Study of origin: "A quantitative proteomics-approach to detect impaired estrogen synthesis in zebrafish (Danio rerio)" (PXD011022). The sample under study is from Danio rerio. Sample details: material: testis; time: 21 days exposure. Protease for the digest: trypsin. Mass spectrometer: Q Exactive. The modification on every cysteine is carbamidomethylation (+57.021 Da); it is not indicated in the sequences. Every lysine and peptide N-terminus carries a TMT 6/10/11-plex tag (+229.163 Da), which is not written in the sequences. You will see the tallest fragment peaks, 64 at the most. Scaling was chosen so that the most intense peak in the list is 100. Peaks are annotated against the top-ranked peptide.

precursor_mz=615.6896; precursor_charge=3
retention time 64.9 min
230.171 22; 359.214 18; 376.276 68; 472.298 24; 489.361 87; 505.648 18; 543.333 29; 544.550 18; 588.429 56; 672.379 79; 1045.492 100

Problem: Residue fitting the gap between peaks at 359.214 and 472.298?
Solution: Between the peaks lies a gap of 113.084, matching leucine or isoleucine (L/I), for which the residue mass is 113.084.

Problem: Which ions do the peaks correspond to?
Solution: 376.276 y1, 489.361 y2, 588.429 y3, 359.214 b1, 472.298 b2, 543.333 b3, 672.379 b4, 1045.492 b7, 230.171 intact tag

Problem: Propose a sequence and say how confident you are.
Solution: EIAEEEDVLVLK
Reliability: high
Could also be: -

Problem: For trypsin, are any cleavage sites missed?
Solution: The peptide contains none.

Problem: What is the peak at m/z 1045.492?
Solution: The ion at m/z 1045.492 is b7, corresponding to the first 7 residues (EIAEEED), charge 1+.

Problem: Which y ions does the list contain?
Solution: y1, y2 and y3.